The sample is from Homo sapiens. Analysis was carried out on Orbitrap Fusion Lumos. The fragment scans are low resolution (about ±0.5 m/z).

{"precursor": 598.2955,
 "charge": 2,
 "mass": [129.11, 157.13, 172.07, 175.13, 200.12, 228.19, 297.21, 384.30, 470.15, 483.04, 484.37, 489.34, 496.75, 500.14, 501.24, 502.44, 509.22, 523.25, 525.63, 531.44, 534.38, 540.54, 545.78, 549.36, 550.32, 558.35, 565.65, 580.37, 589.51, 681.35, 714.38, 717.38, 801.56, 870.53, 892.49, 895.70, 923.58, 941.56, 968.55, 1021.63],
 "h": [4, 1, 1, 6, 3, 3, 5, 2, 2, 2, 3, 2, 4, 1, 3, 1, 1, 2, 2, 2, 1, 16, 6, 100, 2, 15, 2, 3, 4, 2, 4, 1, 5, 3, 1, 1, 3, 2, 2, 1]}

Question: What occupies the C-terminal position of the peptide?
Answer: R = arginine.

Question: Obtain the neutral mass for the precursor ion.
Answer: The expression (m/z − 1.00728) × 2 evaluates to 1194.576 Da.

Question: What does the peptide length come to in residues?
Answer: 10 residues.

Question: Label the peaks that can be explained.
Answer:
y(1) +R	175.13
y(6)	714.38
y(7) +S	801.56
b(2) +RA	228.19
b(8)	892.49
y(8)-H3PO4	870.53
y(9)-H3PO4	941.56
b(3)-H3PO4	297.21
b(4)-H3PO4	384.30
b(7)-H3PO4	681.35
b(9)-H3PO4	923.58
a(1)	129.11
a(2)	200.12
prec-H3PO4++	549.36
prec-H2O++	589.51

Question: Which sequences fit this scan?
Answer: RAS[Phospho]SPSLIER (confidence 90%); RASS[Phospho]PSLIER (confidence 10%)
Localization is not certain.

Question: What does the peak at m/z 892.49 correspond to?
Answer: m/z: 892.49 | Ion: b(8) | Description: the first 8 residues (RASSPSLI), charge 1+

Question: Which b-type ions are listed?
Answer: b2 and b8.

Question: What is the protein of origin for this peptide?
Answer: Uncharacterized protein C1orf226 (C1orf226, A1L170), residues 220 to 229.

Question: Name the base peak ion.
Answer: The ion prec-H3PO4++ accounts for m/z 549.36: the whole peptide after loss of phosphoric acid.